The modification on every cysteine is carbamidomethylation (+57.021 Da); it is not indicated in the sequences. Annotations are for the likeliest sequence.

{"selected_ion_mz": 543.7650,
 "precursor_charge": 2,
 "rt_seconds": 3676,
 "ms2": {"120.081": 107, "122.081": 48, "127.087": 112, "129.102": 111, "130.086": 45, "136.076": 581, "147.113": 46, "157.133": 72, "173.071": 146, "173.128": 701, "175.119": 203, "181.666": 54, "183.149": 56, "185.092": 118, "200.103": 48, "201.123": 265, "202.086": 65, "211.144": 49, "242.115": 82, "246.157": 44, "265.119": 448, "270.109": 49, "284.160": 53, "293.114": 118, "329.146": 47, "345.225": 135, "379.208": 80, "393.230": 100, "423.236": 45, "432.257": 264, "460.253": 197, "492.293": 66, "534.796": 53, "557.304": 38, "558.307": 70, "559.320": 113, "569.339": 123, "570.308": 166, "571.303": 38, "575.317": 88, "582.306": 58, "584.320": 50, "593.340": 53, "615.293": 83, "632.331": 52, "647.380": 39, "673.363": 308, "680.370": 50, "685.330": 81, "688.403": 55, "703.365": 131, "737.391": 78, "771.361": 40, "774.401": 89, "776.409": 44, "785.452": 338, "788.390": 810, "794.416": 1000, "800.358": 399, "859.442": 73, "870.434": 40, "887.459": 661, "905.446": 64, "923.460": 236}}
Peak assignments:
ion	m/z
y1	175.119
y3	379.208
y4	492.293
y5	593.340
y6	680.370
y7	737.391
y8	794.416
y9	923.460
b2	293.114
y8-H2O	776.409
y9-H2O	905.446
a2	265.119
imm F	120.081
imm Y	136.076
Proposed sequence: YEGGSTLFGR
Confidence: 0.99
Chemical formula: C48H71N13O16 | Precursor mass error: +1.2 ppm | Bonds covered: 8 of 9 | From protein: Neutral ceramidase (Rv0669c, O06769) | Residues: 465-474 | Organism: Mycobacterium tuberculosis | Observed mass: 1085.515 Da | Stretches of unproven order: F8-G9
Likely also present: SLVDNVDAVR, 2+, precursor 544.29. Ions: b2 201.123, y3 345.225, y4 460.253, y5 559.320, y6 673.363, y7 788.390, y8 887.459

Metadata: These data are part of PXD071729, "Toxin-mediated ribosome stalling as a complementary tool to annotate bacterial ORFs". The sample comes from Mycobacterium tuberculosis H37Rv. Proteins were proteolysed with trypsin. The instrument in this experiment was Orbitrap Eclipse.